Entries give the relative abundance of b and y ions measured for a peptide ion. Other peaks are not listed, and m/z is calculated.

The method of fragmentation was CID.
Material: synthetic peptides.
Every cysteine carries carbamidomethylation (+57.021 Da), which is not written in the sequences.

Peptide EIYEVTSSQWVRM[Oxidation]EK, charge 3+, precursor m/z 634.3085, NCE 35
683.843,100 <y11++>
748.364,50 <y12++>
829.896,42 <y13++>
583.785,30 <y9++>
540.269,12 <y8++>
496.753,4 <y7++>
432.723,4 <y6++>
579.292,3 <y4>
739.867,3 <b12++>
864.440,3 <y6>
276.155,2 <y2>
678.360,2 <y5>
243.134,2 <b2>
886.438,1 <y14++>
423.191,1 <y3>
992.498,1 <y7>
535.240,1 <b4>
735.356,1 <b6>
1079.530,1 <y8>
290.150,1 <y4++>
339.684,1 <y5++>
877.906,1 <b14++>
813.385,1 <b13++>
822.388,1 <b7>
406.197,1 <b3>
909.420,1 <b8>
212.099,1 <y3++>
1037.479,1 <b9>
1166.562,1 <y9>
1223.558,1 <b10>

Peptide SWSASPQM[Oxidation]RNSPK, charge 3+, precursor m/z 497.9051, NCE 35
609.798,100 <y11++>
274.119,21 <b2>
601.342,15 <y5>
673.301,10 <b12++>
566.282,7 <y10++>
530.764,5 <y9++>
487.248,3 <y8++>
432.188,2 <b4>
361.151,2 <b3>
244.166,1 <y2>
616.273,1 <b6>
624.775,1 <b11++>
581.259,1 <b10++>
519.220,1 <b5>
702.838,1 <y12++>
223.124,1 <y4++>
445.241,1 <y4>
331.198,1 <y3>
524.237,1 <b9++>
147.113,1 <y1>
166.102,1 <y3++>
748.377,1 <y6>
876.436,1 <y7>
973.488,1 <y8>
744.331,1 <b7>
301.174,1 <y5++>
1161.511,1 <b10>
438.721,1 <y7++>
891.367,1 <b8>

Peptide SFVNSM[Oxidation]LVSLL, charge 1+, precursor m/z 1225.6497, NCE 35
1094.555,100 <b10>
894.439,49 <b8>
981.471,17 <b9>
778.438,14 <y7>
795.371,13 <b7>
544.370,3 <y5>
682.286,3 <b6>
892.481,3 <y8>
691.406,2 <y6>
991.549,2 <y9>
448.219,1 <b4>
535.251,1 <b5>
431.286,1 <y4>

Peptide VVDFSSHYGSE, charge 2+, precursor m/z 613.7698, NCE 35
1028.396,100 <y9>
766.300,25 <y7>
913.369,20 <y8>
772.362,16 <b7>
1079.479,16 <b10>
992.447,14 <b9>
679.268,14 <y6>
455.177,13 <y4>
199.144,13 <b2>
314.171,13 <b3>
935.426,9 <b8>
540.243,7 <b10++>
461.239,7 <b4>
235.092,6 <y2>
548.271,6 <b5>
592.236,5 <y5>
514.701,5 <y9++>
564.236,4 <y10++>
1127.464,2 <y10>
292.114,2 <y3>
496.727,1 <b9++>
635.304,1 <b6>
457.188,1 <y8++>
468.217,1 <b8++>
340.138,1 <y6++>

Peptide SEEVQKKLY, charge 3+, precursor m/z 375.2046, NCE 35
454.266,100 <y7++>
518.787,18 <y8++>
217.082,16 <b2>
389.745,8 <y6++>
471.766,7 <b8++>
182.081,5 <y1>
340.211,2 <y5++>
346.124,2 <b3>
295.165,2 <y2>
551.355,2 <y4>
423.260,2 <y3>
351.177,1 <b6++>
276.181,1 <y4++>
679.414,1 <y5>
415.224,1 <b7++>
212.134,1 <y3++>
573.251,1 <b5>
778.482,1 <y6>
701.346,1 <b6>
829.441,1 <b7>

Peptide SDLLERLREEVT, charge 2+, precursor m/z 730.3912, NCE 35
629.362,100 <y10++>
621.328,24 <b10++>
670.862,10 <b11++>
451.756,9 <y7++>
556.807,6 <b9++>
492.285,5 <b8++>
714.378,3 <b6>
316.150,2 <b3>
633.320,2 <y5>
827.462,2 <b7>
746.404,2 <y6>
572.820,2 <y9++>
983.563,1 <b8>
686.875,1 <y11++>
1112.606,1 <b9>
1031.548,1 <y8>
429.234,1 <b4>
902.505,1 <y7>
1241.648,1 <b10>
219.134,1 <y2>
1144.632,1 <y9>

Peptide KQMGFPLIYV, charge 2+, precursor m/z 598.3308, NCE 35
915.512,100 <b8>
539.791,87 <b9++>
281.150,58 <y2>
592.291,26 <b5>
802.428,15 <b7>
604.370,10 <y5>
458.260,10 <b8++>
394.234,6 <y3>
1078.575,6 <b9>
445.223,4 <b4>
388.201,3 <b3>
808.460,3 <y7>
939.501,2 <y8>
401.718,1 <b7++>
751.439,1 <y6>
507.318,1 <y4>
689.344,1 <b6>
257.161,1 <b2>
345.176,1 <b6++>
296.649,1 <b5++>

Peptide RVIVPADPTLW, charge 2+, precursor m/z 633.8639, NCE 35
468.329,100 <b4>
799.398,86 <y7>
1062.631,63 <b10>
531.819,58 <b10++>
751.446,50 <b7>
516.282,45 <y4>
205.097,29 <y1>
949.547,28 <b9>
419.229,21 <y3>
318.181,17 <y2>
475.277,13 <b9++>
369.261,10 <b3>
898.467,8 <y8>
848.499,4 <b8>
565.382,4 <b5>
376.227,2 <b7++>
702.346,2 <y6>
256.177,1 <b2>
1011.551,1 <y9>
283.195,1 <b5++>

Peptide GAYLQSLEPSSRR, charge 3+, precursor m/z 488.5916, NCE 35
668.354,100 <y11++>
530.281,88 <y9++>
586.823,54 <y10++>
466.251,32 <y8++>
292.129,23 <b3>
405.213,21 <b4>
366.193,11 <y6++>
301.672,8 <y5++>
422.735,8 <y7++>
533.272,7 <b5>
620.304,3 <b6>
602.337,3 <y5>
733.388,3 <b7>
862.430,2 <b8>
645.328,2 <b12++>
418.252,1 <y3>
175.119,1 <y1>
844.464,1 <y7>
731.379,1 <y6>
505.284,1 <y4>
253.146,1 <y4++>
931.496,1 <y8>

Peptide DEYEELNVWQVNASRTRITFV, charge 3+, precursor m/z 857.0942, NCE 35
789.431,100 <y13++>
895.987,70 <y15++>
1017.050,68 <y17++>
1081.571,61 <y18++>
1163.103,59 <y19++>
952.529,52 <y16++>
696.391,24 <y12++>
779.309,22 <b6>
632.362,18 <y11++>
992.421,16 <b8>
666.225,16 <b5>
1226.598,14 <b20++>
736.435,13 <y6>
1164.648,13 <y10>
582.828,10 <y10++>
1178.500,9 <b9>
1153.064,8 <b19++>
979.568,8 <y8>
537.183,7 <b4>
917.424,7 <b15++>
635.388,7 <y5>
525.806,6 <y9++>
967.948,6 <b16++>
490.288,6 <y8++>
1102.540,6 <b18++>
1050.605,6 <y9>
408.140,5 <b3>
1227.624,4 <y20++>
318.197,4 <y5++>
893.352,4 <b7>
892.536,3 <y7>
265.155,3 <y2>
479.286,3 <y4>
1263.717,2 <y11>
245.077,2 <b2>
366.202,2 <y3>
1306.559,2 <b10>
1405.627,1 <b11>
1577.855,1 <y13>
1391.775,1 <y12>

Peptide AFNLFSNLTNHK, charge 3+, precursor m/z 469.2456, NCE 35
594.312,100 <y10++>
480.749,15 <y8++>
537.291,13 <y9++>
446.240,8 <b4>
219.113,7 <b2>
667.846,6 <y11++>
407.214,5 <y7++>
333.156,3 <b3>
593.308,1 <b5>
499.262,1 <y4>
398.215,1 <y3>
363.698,1 <y6++>
306.677,1 <y5++>
726.389,1 <y6>
612.346,1 <y5>
960.490,1 <y8>
630.312,1 <b11++>
813.421,1 <y7>
680.340,1 <b6>
794.383,1 <b7>
284.172,1 <y2>
147.113,1 <y1>
142.589,1 <y2++>

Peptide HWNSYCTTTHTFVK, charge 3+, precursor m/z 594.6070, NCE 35
822.877,100 <y13++>
818.354,71 <b13++>
729.838,65 <y12++>
732.404,31 <y6>
934.499,29 <y8>
833.452,25 <y7>
631.356,21 <y5>
324.146,21 <b2>
688.284,20 <b5>
525.220,19 <b4>
768.820,17 <b12++>
695.286,16 <b11++>
494.297,15 <y4>
547.769,14 <y9++>
672.816,13 <y11++>
848.314,10 <b6>
467.753,9 <y8++>
1094.530,8 <y9>
393.250,7 <y3>
644.762,6 <b10++>
417.229,6 <y7++>
949.362,5 <b7>
366.706,5 <y6++>
629.300,5 <y10++>
316.182,5 <y5++>
1151.458,4 <b9>
344.646,4 <b5++>
424.661,4 <b6++>
246.181,3 <y2>
1050.410,3 <b8>
438.188,2 <b3>
263.114,2 <b4++>
1344.625,1 <y11>
576.232,1 <b9++>
1257.593,1 <y10>
475.185,1 <b7++>
1288.516,1 <b10>
1536.632,1 <b12>
1458.668,1 <y12>

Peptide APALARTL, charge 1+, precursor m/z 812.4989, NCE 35
580.357,100 <b6>
681.404,46 <b7>
353.218,25 <b4>
424.255,22 <b5>
644.409,21 <y6>
573.372,17 <y5>
460.288,8 <y4>
389.251,7 <y3>
741.462,6 <y7>
240.134,5 <b3>
233.150,1 <y2>